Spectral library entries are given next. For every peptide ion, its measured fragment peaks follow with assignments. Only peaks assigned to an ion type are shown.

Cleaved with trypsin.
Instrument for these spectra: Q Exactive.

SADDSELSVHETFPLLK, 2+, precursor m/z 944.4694
m/z=130.086 rel=2646 ann=y(1)-17
m/z=131.081 rel=2468 ann=a(2)
m/z=147.113 rel=4514 ann=y(1)
m/z=159.076 rel=3117 ann=b(2)
m/z=183.149 rel=1826 ann=int. PL-28
m/z=211.144 rel=2978 ann=int. PL
m/z=260.197 rel=5375 ann=y(2)
m/z=267.108 rel=1197 ann=int. HE
m/z=274.103 rel=2192 ann=b(3)
m/z=324.227 rel=2065 ann=int. PLL
m/z=389.130 rel=2149 ann=b(4)
m/z=458.148 rel=1390 ann=b(5)-18
m/z=470.334 rel=9999 ann=y(4)
m/z=476.165 rel=1236 ann=b(5)
m/z=515.227 rel=1389 ann=int. HETF
m/z=587.191 rel=2464 ann=b(6)-18
m/z=605.208 rel=1754 ann=b(6)
m/z=617.403 rel=2158 ann=y(5)
m/z=718.450 rel=2352 ann=y(6)
m/z=750.405 rel=1218 ann=y(13)(2+)
m/z=847.485 rel=2934 ann=y(7)
m/z=984.550 rel=6806 ann=y(8)
m/z=1083.614 rel=2622 ann=y(9)
m/z=1170.672 rel=5434 ann=y(10)
m/z=1271.546 rel=1224 ann=b(12)
m/z=1272.559 rel=1274 ann=b(12) M+1
m/z=1283.728 rel=2058 ann=y(11)
m/z=1400.577 rel=2160 ann=b(13)-18
m/z=1412.782 rel=1266 ann=y(12)
m/z=1418.607 rel=2746 ann=b(13)
m/z=1628.750 rel=1455 ann=b(15)
m/z=1629.751 rel=1846 ann=b(15) M+1
ID confidence: confident

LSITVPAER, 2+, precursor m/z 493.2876
m/z=70.066 rel=470 ann=imm(P)
m/z=72.081 rel=737 ann=imm(V)
m/z=74.061 rel=235 ann=imm(T)
m/z=86.097 rel=9999 ann=imm(L/I)
m/z=173.128 rel=2052 ann=a(2)
m/z=175.119 rel=1322 ann=y(1)
m/z=183.112 rel=517 ann=b(2)-18
m/z=187.144 rel=363 ann=int. IT-28
m/z=197.128 rel=529 ann=int. VP
m/z=201.123 rel=1904 ann=b(2)
m/z=215.139 rel=394 ann=int. IT
m/z=236.629 rel=255 ann=y(4)(2+)
m/z=284.159 rel=504 ann=int. SIT-18
m/z=296.197 rel=793 ann=b(3)-18
m/z=298.140 rel=132 ann=int. PAE
m/z=302.171 rel=263 ann=int. SIT
m/z=314.206 rel=103 ann=b(3)
m/z=375.196 rel=119 ann=y(3)
m/z=397.244 rel=525 ann=b(4)-18
m/z=455.226 rel=684 ann=y(4)-17
m/z=472.251 rel=4206 ann=y(4)
m/z=571.320 rel=1070 ann=y(5)
m/z=672.367 rel=2219 ann=y(6)
ID confidence: confident